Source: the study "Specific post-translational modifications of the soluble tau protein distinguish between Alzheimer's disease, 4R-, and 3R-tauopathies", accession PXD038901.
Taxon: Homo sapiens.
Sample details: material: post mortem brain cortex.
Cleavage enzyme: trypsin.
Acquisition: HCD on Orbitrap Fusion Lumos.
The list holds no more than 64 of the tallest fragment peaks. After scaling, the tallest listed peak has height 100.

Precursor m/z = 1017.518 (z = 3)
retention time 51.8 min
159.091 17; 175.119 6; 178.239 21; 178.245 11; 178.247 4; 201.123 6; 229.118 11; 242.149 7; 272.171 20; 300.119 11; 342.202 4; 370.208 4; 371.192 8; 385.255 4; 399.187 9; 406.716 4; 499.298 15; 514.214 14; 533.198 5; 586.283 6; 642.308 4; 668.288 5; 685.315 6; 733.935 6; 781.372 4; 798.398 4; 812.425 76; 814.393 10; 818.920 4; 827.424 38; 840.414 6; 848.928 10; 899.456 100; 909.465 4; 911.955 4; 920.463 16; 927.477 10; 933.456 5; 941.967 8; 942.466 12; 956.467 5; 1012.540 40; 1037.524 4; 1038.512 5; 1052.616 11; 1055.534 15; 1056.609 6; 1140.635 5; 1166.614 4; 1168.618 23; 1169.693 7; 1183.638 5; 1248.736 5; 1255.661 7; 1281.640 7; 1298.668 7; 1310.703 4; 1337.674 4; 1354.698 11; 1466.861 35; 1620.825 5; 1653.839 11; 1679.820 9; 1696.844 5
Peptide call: VELSEQQLQLWPSDVDK[Carbamyl]LSPTDNLPR
Match probability: 90%
Calculated monoisotopic mass: 3049.5356 Da | Protein match: 2',3'-cyclic-nucleotide 3'-phosphodiesterase (CNP, P09543) | Location: 300-325 | Taxon: Homo sapiens | Residues whose order the peaks leave open: V1-E2, S4-Q7, P12-V15, P20-D22
Assigned peaks: 175.12 = y1; 272.17 = y2; 385.26 = y3; 499.30 = y4; 812.43 = y7; 406.72 = y7 2+; 899.46 = y8; 1012.54 = y9; 1183.64 = y10; 1298.67 = y11; 1696.84 = y15; 848.93 = y15 2+; 941.97 = y16 2+; 229.12 = b2; 342.20 = b3; 814.39 = b7; 927.48 = b8; 1055.53 = b9; 1168.62 = b10; 1354.70 = b11; 1166.61 = y10-NH3; 1281.64 = y11-NH3; 1679.82 = y15-NH3; 840.41 = y15-NH3 2+; 933.46 = y16-NH3 2+; 909.47 = b8-H2O; 1037.52 = b9-H2O; 1038.51 = b9-NH3; 1337.67 = b11-NH3; 201.12 = a2; 242.15 = internal QL; 300.12 = internal PSD; 370.21 = internal QQL; 399.19 = internal PSDV; 514.21 = internal PSDVD; 685.32 = internal PSDVDK[Carbamyl]; 159.09 = immonium W; 942.47 = y16 2+ M+1